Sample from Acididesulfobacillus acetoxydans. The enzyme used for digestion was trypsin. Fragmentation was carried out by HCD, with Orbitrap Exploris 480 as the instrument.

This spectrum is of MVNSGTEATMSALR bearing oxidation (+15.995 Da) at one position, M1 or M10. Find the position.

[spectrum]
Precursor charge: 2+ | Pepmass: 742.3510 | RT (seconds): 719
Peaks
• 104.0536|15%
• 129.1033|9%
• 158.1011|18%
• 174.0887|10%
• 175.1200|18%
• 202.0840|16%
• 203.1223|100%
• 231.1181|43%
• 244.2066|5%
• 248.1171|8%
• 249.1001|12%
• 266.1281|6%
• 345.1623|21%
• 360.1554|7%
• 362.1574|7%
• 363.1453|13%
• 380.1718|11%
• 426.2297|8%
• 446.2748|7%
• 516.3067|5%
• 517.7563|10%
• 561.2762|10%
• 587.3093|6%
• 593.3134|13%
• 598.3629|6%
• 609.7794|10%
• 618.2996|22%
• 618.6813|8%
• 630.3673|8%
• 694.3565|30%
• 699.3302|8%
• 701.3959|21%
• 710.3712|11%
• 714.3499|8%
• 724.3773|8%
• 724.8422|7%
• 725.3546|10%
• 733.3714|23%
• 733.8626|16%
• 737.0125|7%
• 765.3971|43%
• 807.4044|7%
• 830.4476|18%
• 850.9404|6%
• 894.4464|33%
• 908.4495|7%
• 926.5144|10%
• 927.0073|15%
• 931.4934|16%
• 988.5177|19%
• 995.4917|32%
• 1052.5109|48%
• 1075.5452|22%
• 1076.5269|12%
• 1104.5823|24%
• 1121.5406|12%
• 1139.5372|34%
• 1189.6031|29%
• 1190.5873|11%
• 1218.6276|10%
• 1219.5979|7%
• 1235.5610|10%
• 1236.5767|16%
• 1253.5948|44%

For y7 at 765.3971, y10 at 1052.5109 and y12 at 1253.5948, M10 gives a match and placement on M1 gives none. It is on M10, making the peptide MVNSGTEATM[Oxidation]SALR.

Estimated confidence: 0.99
Identified fragments: 175.1200 y1 | 446.2748 y4 | 593.3134 y5 | 694.3565 y6 | 765.3971 y7 | 894.4464 y8 | 995.4917 y9 | 1052.5109 y10 | 1139.5372 y11 | 1253.5948 y12 | 231.1181 b2 | 345.1623 b3 | 701.3959 y7-CH4SO | 830.4476 y8-CH4SO | 931.4934 y9-CH4SO | 988.5177 y10-CH4SO | 517.7563 y10-H2O 2+ | 1075.5452 y11-CH4SO | 1121.5406 y11-H2O | 561.2762 y11-H2O 2+ | 618.2996 y12-H2O 2+ | 203.1223 a2 | 174.0887 internal NS-CO | 202.0840 internal NS | 360.1554 internal NSGT | 104.0536 imm M
Looks chimeric with: QHNPVTGSGGMLTGK [z=2] - 266.1281 b2 | 380.1718 b3 | 807.4044 y9 | 1104.5823 y12 | 1218.6276 y13